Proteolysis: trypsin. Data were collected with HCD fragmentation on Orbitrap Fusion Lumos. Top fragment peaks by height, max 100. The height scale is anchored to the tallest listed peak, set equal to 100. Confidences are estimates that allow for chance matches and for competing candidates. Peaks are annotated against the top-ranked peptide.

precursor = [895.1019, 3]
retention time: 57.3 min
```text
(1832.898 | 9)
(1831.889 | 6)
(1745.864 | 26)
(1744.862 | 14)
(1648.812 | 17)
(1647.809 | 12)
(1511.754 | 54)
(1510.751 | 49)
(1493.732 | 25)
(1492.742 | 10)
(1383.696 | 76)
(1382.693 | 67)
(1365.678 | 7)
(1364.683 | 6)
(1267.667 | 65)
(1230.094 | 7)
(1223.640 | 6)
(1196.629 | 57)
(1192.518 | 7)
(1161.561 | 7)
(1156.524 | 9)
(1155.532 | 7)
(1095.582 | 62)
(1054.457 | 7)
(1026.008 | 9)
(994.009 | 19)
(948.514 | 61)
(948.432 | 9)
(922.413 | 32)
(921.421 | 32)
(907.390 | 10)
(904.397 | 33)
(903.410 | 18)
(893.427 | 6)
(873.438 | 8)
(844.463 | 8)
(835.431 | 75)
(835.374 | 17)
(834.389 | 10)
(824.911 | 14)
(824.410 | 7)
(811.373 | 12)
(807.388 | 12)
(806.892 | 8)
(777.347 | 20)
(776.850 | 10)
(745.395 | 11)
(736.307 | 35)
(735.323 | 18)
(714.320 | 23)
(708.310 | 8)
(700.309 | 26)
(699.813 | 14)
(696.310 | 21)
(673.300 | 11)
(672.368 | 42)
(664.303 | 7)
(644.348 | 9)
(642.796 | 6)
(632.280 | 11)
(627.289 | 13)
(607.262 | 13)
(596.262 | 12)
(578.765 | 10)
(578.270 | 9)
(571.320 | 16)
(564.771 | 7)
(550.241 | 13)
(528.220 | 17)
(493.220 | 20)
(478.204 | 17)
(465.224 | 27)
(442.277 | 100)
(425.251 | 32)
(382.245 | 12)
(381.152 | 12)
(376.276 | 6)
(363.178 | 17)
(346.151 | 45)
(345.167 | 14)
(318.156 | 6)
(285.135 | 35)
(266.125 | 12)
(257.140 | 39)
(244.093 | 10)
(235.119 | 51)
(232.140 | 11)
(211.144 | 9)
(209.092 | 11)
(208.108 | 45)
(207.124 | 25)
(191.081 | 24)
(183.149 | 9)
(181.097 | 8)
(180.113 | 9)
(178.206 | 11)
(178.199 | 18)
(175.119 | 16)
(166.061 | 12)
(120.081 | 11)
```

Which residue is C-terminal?
Arginine, written R.

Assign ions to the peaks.
y1 +R (175.119), y2 +G (232.140), y4 +PL (442.277), y5 +E (571.320), y6 +T (672.368), y7 +Y (835.431), y8 +L (948.514), y9 +F (1095.582), y10 +T (1196.629), y11 +A (1267.667), y12 +D (1382.693), y13 +Q (1510.751), y14 +H (1647.809), y14²⁺ (824.410), y15 +P (1744.862), y16 +S (1831.889), b3 +QPH (363.178), y4-NH3 (425.251), y12-H2O (1364.683), y12-NH3 (1365.678), y13-H2O (1492.742), y13-NH3 (1493.732), b2-H2O (208.108), b2-NH3 (209.092), b3-H2O (345.167), b3-NH3 (346.151), b4-NH3 (493.220), b5-NH3 (550.241), b6-NH3 (607.262), b7-H2O (735.323), b7-NH3 (736.307), b8-H2O (834.389), b8-NH3 (835.374), b9-H2O (921.421), b9-NH3 (922.413), b11-H2O (1155.532), b11-NH3 (1156.524), b11-H2O²⁺ (578.270), b11-NH3²⁺ (578.765), b12-NH3²⁺ (642.796), b13-H2O²⁺ (699.813), b13-NH3²⁺ (700.309), int PL-CO (183.149), int PH-CO (207.124), int PL (211.144), int PH (235.119), int QD (244.093), int HF-CO (257.140), int HQ (266.125), int HF (285.135), int HQD (381.152), int PHQD (478.204), immonium F (120.081), y14²⁺+i (824.911), y12+i (1383.696), y13+i (1511.754), y14+i (1648.812), y15+i (1745.864), y16+i (1832.898)

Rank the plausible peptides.
QPHFGGEVSPHQDATFLYTEPLGR (confidence 99%)